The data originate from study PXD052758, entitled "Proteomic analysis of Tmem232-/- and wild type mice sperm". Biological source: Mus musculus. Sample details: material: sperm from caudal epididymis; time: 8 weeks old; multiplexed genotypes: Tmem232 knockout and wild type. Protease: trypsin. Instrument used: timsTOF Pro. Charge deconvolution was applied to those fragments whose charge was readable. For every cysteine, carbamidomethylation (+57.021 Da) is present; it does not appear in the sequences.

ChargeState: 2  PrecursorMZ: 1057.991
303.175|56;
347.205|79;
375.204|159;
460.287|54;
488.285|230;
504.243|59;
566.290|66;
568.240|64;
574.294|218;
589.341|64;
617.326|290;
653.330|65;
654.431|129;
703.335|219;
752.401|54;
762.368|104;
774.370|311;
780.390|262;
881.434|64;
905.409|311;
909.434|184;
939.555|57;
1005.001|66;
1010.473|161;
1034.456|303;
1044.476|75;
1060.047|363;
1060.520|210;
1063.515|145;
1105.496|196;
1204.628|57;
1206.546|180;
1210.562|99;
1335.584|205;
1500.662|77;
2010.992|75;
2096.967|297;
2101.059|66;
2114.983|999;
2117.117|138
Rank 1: GFAVLEYETAEMAEAAQER [near certain]
PTMs: none; Monoisotopic mass: 2113.9626 Da; Cleavages seen: 11 of 18; Order not shown by the fragments: G1-V4, A15-R19
Peak identities: 347.205: a4; 375.204: b4; 488.285: b5; 574.294: y5; 617.326: b6; 703.335: y6; 752.401: a7; 774.370: y7; 780.390: b7; 881.434: a8; 905.409: y8; 909.434: b8; 1010.473: b9; 1034.456: y9; 1063.515: b10-H2O; 1105.496: y10; 1206.546: y11; 1210.562: b11; 1335.584: y12